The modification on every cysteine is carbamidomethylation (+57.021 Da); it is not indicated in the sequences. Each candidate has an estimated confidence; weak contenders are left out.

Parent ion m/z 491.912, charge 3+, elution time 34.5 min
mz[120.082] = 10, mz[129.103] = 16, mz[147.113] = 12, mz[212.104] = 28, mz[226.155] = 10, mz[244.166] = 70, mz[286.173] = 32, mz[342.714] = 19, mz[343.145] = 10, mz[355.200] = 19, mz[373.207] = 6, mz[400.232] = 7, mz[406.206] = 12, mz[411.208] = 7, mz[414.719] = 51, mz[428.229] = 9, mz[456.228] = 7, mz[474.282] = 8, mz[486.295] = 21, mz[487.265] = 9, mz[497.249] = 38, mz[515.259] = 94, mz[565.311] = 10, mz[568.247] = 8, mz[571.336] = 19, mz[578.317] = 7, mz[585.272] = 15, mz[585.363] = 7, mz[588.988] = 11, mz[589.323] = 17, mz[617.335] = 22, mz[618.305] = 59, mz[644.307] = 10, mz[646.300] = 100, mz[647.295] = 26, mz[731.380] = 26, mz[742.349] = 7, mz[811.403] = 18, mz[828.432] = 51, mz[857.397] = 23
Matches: {"DRGVSMPNMLEPK": "99%"}
PTMs: none
Formula: C61H104N18O20S2
Monoisotopic mass: 1472.7116 Da
Bond coverage: 9 of 12
Protein: Actin-binding LIM protein 1 (ABLIM1, O14639)
Location: 702-714
Protein's organism: Homo sapiens
Observed mass: 1472.714 Da
Stretches of unproven order: D1-V4
Fragment matches:
y1-H2O	129.103
y1	147.113
internal-PN	212.104
y2-H2O	226.155
y2	244.166
internal-MPN	343.145
y3-H2O	355.200
y3	373.207
a4	400.232
y7-NH3^2+	406.206
y7^2+	414.719
b4	428.229
internal-PNML	456.228
y4	486.295
a5	487.265
b5-H2O	497.249
b5	515.259
internal-PNMLE	585.272
y5	617.335
a6	618.305
b6	646.300
y6	731.380
y7-NH3	811.403
y7	828.432
b8	857.397

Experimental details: Species: Homo sapiens. Ion dissociation was performed by HCD.